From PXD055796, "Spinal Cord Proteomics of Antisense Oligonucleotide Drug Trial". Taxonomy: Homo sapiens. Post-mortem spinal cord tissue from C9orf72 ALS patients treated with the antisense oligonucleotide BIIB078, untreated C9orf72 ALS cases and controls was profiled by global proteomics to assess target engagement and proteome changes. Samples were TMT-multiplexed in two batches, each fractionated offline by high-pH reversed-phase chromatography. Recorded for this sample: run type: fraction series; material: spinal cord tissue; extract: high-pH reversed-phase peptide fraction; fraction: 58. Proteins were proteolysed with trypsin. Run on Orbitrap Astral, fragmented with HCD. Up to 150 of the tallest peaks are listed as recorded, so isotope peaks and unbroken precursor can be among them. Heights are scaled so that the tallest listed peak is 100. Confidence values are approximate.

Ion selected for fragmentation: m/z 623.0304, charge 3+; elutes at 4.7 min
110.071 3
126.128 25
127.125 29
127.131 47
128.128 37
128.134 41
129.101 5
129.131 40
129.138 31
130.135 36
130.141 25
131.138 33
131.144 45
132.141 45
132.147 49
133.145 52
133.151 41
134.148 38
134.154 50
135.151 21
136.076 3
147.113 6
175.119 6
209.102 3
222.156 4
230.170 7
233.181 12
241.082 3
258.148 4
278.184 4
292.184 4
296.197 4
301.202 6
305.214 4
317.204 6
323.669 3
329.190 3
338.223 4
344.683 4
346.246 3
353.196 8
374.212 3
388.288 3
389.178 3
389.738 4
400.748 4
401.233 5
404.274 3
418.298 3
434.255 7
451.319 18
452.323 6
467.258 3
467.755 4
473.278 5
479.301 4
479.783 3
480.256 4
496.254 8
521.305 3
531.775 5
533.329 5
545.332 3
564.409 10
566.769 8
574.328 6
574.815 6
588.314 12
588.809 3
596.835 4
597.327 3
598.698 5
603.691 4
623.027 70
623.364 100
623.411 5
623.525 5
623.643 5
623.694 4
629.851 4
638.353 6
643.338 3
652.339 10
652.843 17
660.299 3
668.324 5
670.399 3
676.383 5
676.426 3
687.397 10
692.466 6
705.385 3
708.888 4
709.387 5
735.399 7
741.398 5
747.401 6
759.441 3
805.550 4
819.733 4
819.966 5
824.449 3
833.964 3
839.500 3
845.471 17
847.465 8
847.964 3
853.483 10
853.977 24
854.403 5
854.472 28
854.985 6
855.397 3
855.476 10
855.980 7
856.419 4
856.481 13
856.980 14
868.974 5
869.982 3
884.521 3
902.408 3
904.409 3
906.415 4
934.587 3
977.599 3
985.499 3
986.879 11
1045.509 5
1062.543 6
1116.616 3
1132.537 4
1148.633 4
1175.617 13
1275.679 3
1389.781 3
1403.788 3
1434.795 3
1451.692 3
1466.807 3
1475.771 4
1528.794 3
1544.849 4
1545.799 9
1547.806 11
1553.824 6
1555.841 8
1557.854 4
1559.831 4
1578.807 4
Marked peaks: 451.319 y1+ +K(+304.21), 564.409 y2+ +L, 692.466 y3+ +Q, 805.550 y4+ +L, 934.587 y5+ +E, 434.255 b1+ +(+304.21)-E, 705.385 b3+ +RD, 353.196 b3++, 467.258 b5++ +VE, 1062.543 b6+ +E, 531.775 b6++, 1175.617 b7+ +L, 588.314 b7++, 652.339 b8++ +Q, 708.888 b9++ +L, 338.223 y3-NH3++, 344.683 b3-NH3++, 1045.509 b6-NH3+, 643.338 b8-H2O++, 623.027 parent+++, 305.214 cleaved tag, 126.128 tag reporter, 127.125 tag reporter, 127.131 tag reporter, 128.128 tag reporter, 128.134 tag reporter, 129.131 tag reporter, 129.138 tag reporter, 130.135 tag reporter, 130.141 tag reporter, 131.138 tag reporter, 131.144 tag reporter, 132.141 tag reporter, 132.147 tag reporter, 133.145 tag reporter, 133.151 tag reporter, 134.148 tag reporter, 134.154 tag reporter, 135.151 tag reporter, 452.323 y1+ M+1, 467.755 b5++ M+1, 623.364 parent+++ M+1, 709.387 b9++ M+1
Hits:
- (+304.21)-ERDVEELQLK(+304.21) (confidence 0.99)
PTMs: a TMTpro tag on the N-terminus and a TMTpro tag on K10
Calculated mass: 1866.0708 Da
Mass error: -0.7 ppm
Bonds covered: 7 of 9
Taxon: Homo sapiens
Observed mass: 1866.069 Da